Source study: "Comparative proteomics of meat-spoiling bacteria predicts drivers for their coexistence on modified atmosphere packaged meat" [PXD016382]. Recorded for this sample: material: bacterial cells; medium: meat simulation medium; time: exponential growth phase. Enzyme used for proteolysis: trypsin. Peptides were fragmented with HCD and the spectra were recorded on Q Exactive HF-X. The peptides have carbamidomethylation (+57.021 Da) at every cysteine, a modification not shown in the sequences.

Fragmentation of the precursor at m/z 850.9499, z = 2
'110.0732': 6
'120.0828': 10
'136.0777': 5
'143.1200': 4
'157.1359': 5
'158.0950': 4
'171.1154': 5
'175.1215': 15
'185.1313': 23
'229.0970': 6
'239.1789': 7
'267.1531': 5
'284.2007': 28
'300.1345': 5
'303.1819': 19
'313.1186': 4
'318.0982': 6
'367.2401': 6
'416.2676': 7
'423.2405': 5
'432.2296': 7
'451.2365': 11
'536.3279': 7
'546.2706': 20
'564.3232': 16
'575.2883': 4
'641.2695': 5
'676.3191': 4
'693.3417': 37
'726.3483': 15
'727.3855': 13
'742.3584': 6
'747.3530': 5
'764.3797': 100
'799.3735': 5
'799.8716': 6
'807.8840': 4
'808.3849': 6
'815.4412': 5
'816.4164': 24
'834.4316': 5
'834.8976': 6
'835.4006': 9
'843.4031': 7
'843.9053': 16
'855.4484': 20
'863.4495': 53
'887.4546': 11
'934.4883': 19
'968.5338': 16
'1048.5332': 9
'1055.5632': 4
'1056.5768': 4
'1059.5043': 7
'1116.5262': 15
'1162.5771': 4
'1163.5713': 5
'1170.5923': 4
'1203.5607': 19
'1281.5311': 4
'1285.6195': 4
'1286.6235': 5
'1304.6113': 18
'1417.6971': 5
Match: IAVLTSGGDAPGMN(deam)AAVR (highly likely)
Precursor mass error: +17.0 ppm
Matched intensity: 26%
Bond coverage: 11 of 17
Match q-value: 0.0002
Precursor neutral mass: 1699.885 Da
Residues whose order the peaks leave open: I1-A2, G8-D9, P11-M13, A15-V17
Ions assigned: 157.1359 -> a2, 158.0950 -> y1-NH3, 175.1215 -> y1, 185.1313 -> b2, 284.2007 -> b3, 416.2676 -> y4, 816.4164 -> y8, 887.4546 -> y9, 1059.5043 -> y11, 1116.5262 -> y12, 1170.5923 -> b13, 1203.5607 -> y13, 1285.6195 -> b14, 1286.6235 -> b14 13C, 1304.6113 -> y14, 1417.6971 -> y15